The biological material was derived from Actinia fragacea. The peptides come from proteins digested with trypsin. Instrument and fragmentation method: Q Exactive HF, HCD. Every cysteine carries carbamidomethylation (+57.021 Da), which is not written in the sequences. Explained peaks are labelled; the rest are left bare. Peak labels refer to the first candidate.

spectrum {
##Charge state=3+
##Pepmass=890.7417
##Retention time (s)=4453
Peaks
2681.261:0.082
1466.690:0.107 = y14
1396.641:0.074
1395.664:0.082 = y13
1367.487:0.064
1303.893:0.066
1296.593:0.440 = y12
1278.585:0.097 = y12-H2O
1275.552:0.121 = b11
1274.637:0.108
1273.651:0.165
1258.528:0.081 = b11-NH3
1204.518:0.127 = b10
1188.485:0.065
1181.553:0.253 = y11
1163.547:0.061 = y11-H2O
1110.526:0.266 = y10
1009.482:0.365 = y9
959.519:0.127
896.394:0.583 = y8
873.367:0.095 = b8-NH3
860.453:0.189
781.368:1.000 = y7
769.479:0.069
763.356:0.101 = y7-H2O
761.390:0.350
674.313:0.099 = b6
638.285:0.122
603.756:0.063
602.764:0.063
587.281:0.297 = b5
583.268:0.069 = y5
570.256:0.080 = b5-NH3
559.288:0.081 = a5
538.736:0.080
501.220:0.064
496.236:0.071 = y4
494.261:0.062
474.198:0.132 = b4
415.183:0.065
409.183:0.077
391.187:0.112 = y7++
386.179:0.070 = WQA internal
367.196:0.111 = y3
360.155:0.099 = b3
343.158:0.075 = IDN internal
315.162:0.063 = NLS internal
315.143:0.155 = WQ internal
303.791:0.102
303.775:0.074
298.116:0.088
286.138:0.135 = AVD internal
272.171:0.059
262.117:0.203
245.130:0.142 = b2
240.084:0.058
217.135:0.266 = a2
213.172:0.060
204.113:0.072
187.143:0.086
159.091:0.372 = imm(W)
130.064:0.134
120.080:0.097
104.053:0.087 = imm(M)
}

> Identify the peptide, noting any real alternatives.
MIDNLSSEWQAVDATIDPTSEGYK (prob. 0.99)

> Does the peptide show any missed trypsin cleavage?
No.